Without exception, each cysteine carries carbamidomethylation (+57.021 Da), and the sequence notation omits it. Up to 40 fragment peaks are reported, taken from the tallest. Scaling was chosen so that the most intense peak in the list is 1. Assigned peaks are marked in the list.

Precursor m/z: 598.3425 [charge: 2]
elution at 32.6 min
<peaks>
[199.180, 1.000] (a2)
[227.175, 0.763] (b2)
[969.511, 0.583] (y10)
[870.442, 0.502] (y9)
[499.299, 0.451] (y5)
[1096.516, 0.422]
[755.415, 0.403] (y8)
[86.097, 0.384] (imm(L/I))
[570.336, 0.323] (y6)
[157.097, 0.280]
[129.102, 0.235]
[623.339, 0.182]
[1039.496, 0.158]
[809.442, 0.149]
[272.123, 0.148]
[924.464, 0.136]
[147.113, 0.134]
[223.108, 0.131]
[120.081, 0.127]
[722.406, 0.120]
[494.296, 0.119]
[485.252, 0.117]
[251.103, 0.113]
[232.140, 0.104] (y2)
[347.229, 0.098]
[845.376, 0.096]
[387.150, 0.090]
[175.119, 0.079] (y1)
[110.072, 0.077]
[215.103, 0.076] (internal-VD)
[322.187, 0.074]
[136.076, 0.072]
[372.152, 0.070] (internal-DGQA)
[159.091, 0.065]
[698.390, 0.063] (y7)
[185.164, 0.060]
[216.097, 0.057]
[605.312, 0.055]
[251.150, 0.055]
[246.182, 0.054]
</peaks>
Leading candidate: LIVDGQAPAVGR
Confidence: 99%
Alternatives: none
Modified residues: none; Molecular formula: C52H90N16O16; Intensity explained: 58%; Taxon: Psylliodes chrysocephalus; Observed mass: 1194.670 Da
Apparently also in the isolation window: VGDDSVEFTVK (2+, m/z 598.30): 147.11 [y1], 157.10 [b2], 246.18 [y2], 272.12 [b3], 347.23 [y3], 387.15 [b4], 494.30 [y4], 623.34 [y5], 722.41 [y6], 809.44 [y7], 924.46 [y8], 1039.50 [y9], 1096.52 [y10]

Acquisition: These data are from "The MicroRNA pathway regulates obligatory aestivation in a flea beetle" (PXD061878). Derived from Psylliodes chrysocephalus. Sample details: material: whole body, adult females (pool of 4). Protein cleavage by trypsin. Spectra from Q Exactive, fragmentation method HCD.